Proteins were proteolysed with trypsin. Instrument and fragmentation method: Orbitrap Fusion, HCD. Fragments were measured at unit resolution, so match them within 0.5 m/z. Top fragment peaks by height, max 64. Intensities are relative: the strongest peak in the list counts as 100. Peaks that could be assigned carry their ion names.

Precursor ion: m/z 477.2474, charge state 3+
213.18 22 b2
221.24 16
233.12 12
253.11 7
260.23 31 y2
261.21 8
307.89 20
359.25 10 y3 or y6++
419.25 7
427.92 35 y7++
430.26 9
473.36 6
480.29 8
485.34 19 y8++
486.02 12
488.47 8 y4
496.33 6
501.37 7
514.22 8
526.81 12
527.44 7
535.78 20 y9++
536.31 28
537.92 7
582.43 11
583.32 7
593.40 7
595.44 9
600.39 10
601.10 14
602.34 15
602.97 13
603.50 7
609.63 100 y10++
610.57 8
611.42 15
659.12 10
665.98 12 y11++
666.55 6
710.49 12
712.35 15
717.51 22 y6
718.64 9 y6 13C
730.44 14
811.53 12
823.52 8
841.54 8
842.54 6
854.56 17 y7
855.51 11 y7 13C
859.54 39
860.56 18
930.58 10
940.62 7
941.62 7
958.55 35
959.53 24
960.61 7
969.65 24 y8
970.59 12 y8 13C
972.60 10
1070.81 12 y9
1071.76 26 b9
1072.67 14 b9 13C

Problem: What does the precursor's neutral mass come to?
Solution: The m/z less the proton mass (1.00728), all multiplied by 3, is 1428.720 Da.

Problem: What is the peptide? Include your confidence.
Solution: VIFTDHNDEVLK
ID confidence: firm
Other possibilities: none found

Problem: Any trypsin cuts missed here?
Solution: Missed sites: 0.

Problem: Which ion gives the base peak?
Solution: m/z 609.63 is due to y10++, that is, the last 10 residues (FTDHNDEVLK), charge 2+.

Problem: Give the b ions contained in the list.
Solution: b2 and b9.